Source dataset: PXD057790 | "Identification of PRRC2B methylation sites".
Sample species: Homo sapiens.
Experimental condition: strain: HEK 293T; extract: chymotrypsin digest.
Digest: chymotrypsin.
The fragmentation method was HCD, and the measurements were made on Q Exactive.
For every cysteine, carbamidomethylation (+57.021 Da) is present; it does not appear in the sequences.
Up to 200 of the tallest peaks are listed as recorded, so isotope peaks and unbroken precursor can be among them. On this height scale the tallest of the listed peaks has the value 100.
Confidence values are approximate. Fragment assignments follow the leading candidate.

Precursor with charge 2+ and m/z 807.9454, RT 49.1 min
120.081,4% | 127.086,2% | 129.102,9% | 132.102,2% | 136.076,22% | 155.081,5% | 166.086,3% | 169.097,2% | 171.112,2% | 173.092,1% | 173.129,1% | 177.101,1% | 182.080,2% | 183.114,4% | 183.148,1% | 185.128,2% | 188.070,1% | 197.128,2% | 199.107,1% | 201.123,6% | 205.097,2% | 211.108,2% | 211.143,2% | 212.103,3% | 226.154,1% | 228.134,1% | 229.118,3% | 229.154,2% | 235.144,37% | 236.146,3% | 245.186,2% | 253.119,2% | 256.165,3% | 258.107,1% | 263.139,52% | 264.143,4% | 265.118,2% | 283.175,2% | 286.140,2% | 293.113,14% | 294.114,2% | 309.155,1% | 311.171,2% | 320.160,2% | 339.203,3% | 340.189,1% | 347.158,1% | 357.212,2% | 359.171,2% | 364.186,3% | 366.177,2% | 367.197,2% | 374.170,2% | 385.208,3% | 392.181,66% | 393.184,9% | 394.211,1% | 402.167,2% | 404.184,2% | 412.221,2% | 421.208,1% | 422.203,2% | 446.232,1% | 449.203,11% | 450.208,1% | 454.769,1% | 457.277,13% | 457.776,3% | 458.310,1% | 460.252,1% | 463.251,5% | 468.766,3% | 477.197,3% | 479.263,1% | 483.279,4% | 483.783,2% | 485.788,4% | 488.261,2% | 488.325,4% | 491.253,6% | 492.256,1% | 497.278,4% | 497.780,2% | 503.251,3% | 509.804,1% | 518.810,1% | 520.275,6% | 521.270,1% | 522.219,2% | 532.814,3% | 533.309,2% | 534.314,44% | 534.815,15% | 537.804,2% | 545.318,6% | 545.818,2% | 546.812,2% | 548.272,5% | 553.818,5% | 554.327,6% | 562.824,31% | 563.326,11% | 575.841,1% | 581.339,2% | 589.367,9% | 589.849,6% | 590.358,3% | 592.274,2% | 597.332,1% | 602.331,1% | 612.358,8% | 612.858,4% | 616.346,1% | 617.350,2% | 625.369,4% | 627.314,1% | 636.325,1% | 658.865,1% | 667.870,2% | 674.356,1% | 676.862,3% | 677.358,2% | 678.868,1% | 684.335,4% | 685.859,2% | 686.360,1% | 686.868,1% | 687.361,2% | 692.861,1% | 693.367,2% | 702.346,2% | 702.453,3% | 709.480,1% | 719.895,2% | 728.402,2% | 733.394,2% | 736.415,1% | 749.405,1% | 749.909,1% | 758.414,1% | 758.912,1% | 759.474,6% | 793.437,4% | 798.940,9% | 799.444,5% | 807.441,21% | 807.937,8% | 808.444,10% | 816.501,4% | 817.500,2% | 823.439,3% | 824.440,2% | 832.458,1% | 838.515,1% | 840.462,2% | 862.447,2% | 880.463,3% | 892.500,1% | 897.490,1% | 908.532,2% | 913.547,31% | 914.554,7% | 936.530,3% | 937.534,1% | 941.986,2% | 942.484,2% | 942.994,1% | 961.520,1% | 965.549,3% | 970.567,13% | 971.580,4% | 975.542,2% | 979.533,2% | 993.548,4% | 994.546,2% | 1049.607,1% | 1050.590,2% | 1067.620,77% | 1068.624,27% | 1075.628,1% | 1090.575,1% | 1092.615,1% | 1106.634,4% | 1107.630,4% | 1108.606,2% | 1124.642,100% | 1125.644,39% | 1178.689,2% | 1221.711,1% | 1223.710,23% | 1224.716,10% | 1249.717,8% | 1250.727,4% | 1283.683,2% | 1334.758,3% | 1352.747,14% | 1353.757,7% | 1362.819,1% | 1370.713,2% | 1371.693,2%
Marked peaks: y1 +L at 132.102; y2 +I at 245.186; y5 +TRS at 589.367; y6 +I at 702.453; y7 +G at 759.474; y8 +G at 816.501; y9 +P at 913.547; y9++ at 457.277; y10 +G at 970.567; y10++ at 485.788; y11 +P at 1067.620; y11++ at 534.314; y12 +G at 1124.642; y12++ at 562.824; y13 +V at 1223.710; y13++ at 612.358; y14 +E at 1352.747; y15++ +Y at 758.414; b2 +VY at 263.139; b3 +E at 392.181; b4 +V at 491.253; b5 +G at 548.272; b7 +PG at 702.346; b13 at 1283.683; b14 +S at 1370.713; b14++ at 685.859; y11-H2O at 1049.607; y11-NH3 at 1050.590; y12-H2O at 1106.634; y12-H2O++ at 553.818; y14-H2O++ at 667.870; y15-H2O++ at 749.405; b3-H2O at 374.170; b6-H2O at 627.314; b7-H2O at 684.335; b15-H2O++ at 733.394; a2 at 235.144; a3 at 364.186; a4 at 463.251; a5 at 520.275; precursor-H2O++ at 798.940; internal GP-CO at 127.086; internal GP at 155.081; internal GI at 171.112; internal SI-CO at 173.129; internal SI-H2O at 183.114; internal SI at 201.123; internal EV-H2O at 211.108; internal GPG at 212.103; internal GGI at 228.134; internal EV at 229.118; internal YE-CO at 265.118; internal EVG at 286.140; internal YE at 293.113; internal GPGP at 309.155; internal VGPG at 311.171; internal PGPGG at 366.177; internal YEVG at 449.203; internal PGPGGI at 479.263; imm(Y) at 136.076; a2 isotope at 236.146; b2 isotope at 264.143; internal YE isotope at 294.114; b3 isotope at 393.184; internal YEVG isotope at 450.208; y9++ isotope at 457.776; b4 isotope at 492.256; y11++ isotope at 534.815; y12++ isotope at 563.326; y13++ isotope at 612.858; b14++ isotope at 686.360; y15-H2O++ isotope at 749.909; y15++ isotope at 758.912; precursor-H2O++ isotope at 799.444; y8 isotope at 817.500; y9 isotope at 914.554; y11 isotope at 1068.624; y12-H2O isotope at 1107.630; y12 isotope at 1125.644; y13 isotope at 1224.716; y14 isotope at 1353.757
What it could be: {"VYEVGPGPGGITRSIL": 0.99}
PTMs: none | Chemical formula: C73H119N19O22 | Calculated monoisotopic mass: 1613.8777 Da | Error: -0.9 ppm | Share of listed intensity explained: 74% | Bonds covered: 14 of 15 | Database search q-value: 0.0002 | Protein: Dimethyladenosine transferase 1, mitochondrial (TFB1M, Q8WVM0) | Species: Homo sapiens | Order taken from the database: T12-R13